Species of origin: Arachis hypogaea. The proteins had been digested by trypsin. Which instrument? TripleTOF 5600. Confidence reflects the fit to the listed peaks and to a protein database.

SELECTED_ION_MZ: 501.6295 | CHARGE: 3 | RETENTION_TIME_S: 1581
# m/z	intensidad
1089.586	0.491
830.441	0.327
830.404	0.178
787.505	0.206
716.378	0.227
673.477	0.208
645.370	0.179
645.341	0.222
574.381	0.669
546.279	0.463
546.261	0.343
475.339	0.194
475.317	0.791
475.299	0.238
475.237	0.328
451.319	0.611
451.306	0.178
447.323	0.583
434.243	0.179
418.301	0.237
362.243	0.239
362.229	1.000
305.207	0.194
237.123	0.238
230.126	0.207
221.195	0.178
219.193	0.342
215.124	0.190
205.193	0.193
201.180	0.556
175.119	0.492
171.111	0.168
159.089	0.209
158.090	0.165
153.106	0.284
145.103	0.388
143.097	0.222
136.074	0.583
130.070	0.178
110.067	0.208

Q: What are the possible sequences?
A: (+304.21)-GLVVNAVAWNR
Match confidence: secure, 99%

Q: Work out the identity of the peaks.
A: 175.119 [y1 +R], 475.237 [y3 +WN], 546.279 [y4 +A], 645.341 [y5 +V], 716.378 [y6 +A], 830.441 [y7 +N], 362.229 [b1 +(+304.21)-G], 475.317 [b2 +L], 574.381 [b3 +V], 787.505 [b5 +VN], 158.090 [y1-NH3], 447.323 [a2], 171.111 [internal AV], 159.089 [imm. W]

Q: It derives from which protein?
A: Uncharacterized protein (Ahy_B08g093587, A0A444Y6F5), residues 135 to 145; it is shared, with other genes numbering 1.

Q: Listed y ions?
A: y1, y3, y4, y5, y6 and y7.

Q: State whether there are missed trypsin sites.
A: None.